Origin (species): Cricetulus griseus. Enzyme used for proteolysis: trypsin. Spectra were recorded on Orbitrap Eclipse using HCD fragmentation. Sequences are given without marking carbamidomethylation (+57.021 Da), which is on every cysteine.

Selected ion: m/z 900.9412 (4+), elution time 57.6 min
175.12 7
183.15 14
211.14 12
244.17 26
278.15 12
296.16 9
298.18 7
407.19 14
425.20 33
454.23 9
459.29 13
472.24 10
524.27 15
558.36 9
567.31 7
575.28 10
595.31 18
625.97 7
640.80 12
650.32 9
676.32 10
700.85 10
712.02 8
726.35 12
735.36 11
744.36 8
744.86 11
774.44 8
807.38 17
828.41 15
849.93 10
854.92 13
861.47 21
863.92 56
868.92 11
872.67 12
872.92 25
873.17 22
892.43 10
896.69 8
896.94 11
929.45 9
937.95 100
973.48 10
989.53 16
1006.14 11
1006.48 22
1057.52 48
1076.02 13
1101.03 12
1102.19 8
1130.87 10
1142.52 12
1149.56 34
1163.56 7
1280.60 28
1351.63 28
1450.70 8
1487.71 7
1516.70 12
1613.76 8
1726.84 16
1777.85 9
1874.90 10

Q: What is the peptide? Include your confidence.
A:
#1 LPSSSLGFTGTHNTSPAAPPTEVAMCQSSEVSKPK	99%

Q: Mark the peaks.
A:
m/z 937.95: y17^2+
m/z 863.92: b18^2+
m/z 1057.52: y20^2+
m/z 1149.56: y10
m/z 425.20: int(PPTE)
m/z 1280.60: y11
m/z 1351.63: y12
m/z 244.17: y2
m/z 872.92: y34^4+ iso1
m/z 1006.48: y29^3+ iso1
m/z 873.17: y34^4+ iso2
m/z 861.47: y8
m/z 595.31: int(PPTEVA)
m/z 1726.84: b18
m/z 989.53: y9
m/z 524.27: int(PPTEV)
m/z 828.41: b17^2+
m/z 407.19: int(FTGT)
m/z 183.15: a2
m/z 1076.02: b22^2+
m/z 854.92: b18-18^2+
m/z 459.29: y4
m/z 1101.03: y21^2+
m/z 211.14: b2
m/z 640.80: y11^2+
m/z 872.67: y34^4+
m/z 278.15: int(PPT-18)
m/z 744.86: b15^2+ iso1
m/z 896.94: p-17^4+ iso1
m/z 735.36: b15-18^2+
m/z 1006.14: y29^3+
m/z 1130.87: y33^3+
m/z 575.28: y10^2+
m/z 973.48: y18^2+
m/z 700.85: b14^2+
m/z 472.24: b5
m/z 1874.90: y17
m/z 676.32: y12^2+
m/z 454.23: b5-18
m/z 296.16: int(PPT)
m/z 650.32: b13^2+
m/z 929.45: y17-17^2+
m/z 1777.85: y16
m/z 558.36: y5
m/z 744.36: b15^2+
m/z 774.44: y7
m/z 896.69: p-17^4+
m/z 1450.70: y13
m/z 1487.71: b15
m/z 298.18: b3
m/z 567.31: b6-18